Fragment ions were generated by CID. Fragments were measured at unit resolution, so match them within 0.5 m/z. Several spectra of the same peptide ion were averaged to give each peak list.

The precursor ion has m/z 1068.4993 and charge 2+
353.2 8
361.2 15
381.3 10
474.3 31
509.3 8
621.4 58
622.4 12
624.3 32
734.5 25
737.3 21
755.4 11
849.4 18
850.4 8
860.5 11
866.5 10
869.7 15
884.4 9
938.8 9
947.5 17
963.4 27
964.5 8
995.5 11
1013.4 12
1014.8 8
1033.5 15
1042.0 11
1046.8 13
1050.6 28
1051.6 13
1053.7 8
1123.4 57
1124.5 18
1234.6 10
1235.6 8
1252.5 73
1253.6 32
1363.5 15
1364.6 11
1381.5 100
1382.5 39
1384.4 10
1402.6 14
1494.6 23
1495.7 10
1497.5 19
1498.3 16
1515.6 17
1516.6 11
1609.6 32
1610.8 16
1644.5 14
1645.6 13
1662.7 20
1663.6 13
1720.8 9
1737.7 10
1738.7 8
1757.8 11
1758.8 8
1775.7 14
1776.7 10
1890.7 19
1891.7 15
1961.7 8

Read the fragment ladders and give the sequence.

Taking the precursor at m/z 1068.4993 with its charge of 2+, we get a neutral mass of 2134.984 Da.

The y-ion series, read from the C-terminus, with a start of 19.018 (water plus a proton):
y 361.2: +342.2 = a gap that may be R + W (this step gives no order)
y 474.3: +113.1 = L/I
y 621.4: +147.1 = F
y 734.5: +113.1 = L/I
y 849.4: +114.9 = D
y 963.4: +114.0 = N
y 1123.4: +160.0 = a gap that may be C + G (this step gives no order)
y 1252.5: +129.1 = E
y 1381.5: +129.0 = E
y 1494.6: +113.1 = L/I
y 1609.6: +115.0 = D
y 1737.7: +128.1 = K/Q
MH+ - last y ion: 398.3 = a gap (residues unknown)

b series, reading in from the N-terminus, initial value a proton (1.007):
b 755.4: +754.4 = a gap (residues unknown)
b 884.4: +129.0 = E
b 1013.4: +129.0 = E
b 1402.6: +389.2 = a gap (residues unknown)
b 1515.6: +113.0 = L/I
b 1662.7: +147.1 = F
b 1775.7: +113.0 = L/I
b 1890.7: +115.0 = D
b 1961.7: +71.0 = A
Gap between the last b ion and the whole peptide (MH+, less water): 156.3 = R

Putting the steps together: {398.3}(K/Q)DLEE{160.0}NDLFLDAR. This is not a full sequence. L = Leu or Ile.

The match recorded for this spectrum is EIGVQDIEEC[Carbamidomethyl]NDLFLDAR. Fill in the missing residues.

The gap of 398.3 is EIGV, calculated 398.217.
The gap of 160.0 is C[Carbamidomethyl], calculated 160.031.
Total: 2134.984 Da calculated, 2134.984 Da from the precursor.

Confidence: 99%
Peak annotations: 361.2 -> y3 | 474.3 -> y4 | 621.4 -> y5 | 734.5 -> y6 | 849.4 -> y7 | 963.4 -> y8 | 1123.4 -> y9 | 1252.5 -> y10 | 1381.5 -> y11 | 1494.6 -> y12 | 1609.6 -> y13 | 1737.7 -> y14 | 947.5 -> y16++ | 755.4 -> b7 | 884.4 -> b8 | 1013.4 -> b9 | 1402.6 -> b12 | 1515.6 -> b13 | 1662.7 -> b14 | 1775.7 -> b15 | 1890.7 -> b16 | 1961.7 -> b17 | 1363.5 -> y11-H2O | 860.5 -> y14-H2O++ | 381.3 -> b4-H2O | 509.3 -> b5-H2O | 624.3 -> b6-H2O | 737.3 -> b7-H2O | 866.5 -> b8-H2O | 1497.5 -> b13-H2O | 1757.8 -> b15-H2O | 622.4 -> y5 isotope | 850.4 -> y7 isotope | 964.5 -> y8 isotope | 1124.5 -> y9 isotope | 1253.6 -> y10 isotope | 1364.6 -> y11-H2O isotope | 1382.5 -> y11 isotope | 1495.7 -> y12 isotope | 1498.3 -> b13-H2O isotope | 1516.6 -> b13 isotope | 1663.6 -> b14 isotope | 1738.7 -> y14 isotope | 1758.8 -> b15-H2O isotope | 1776.7 -> b15 isotope | 1891.7 -> b16 isotope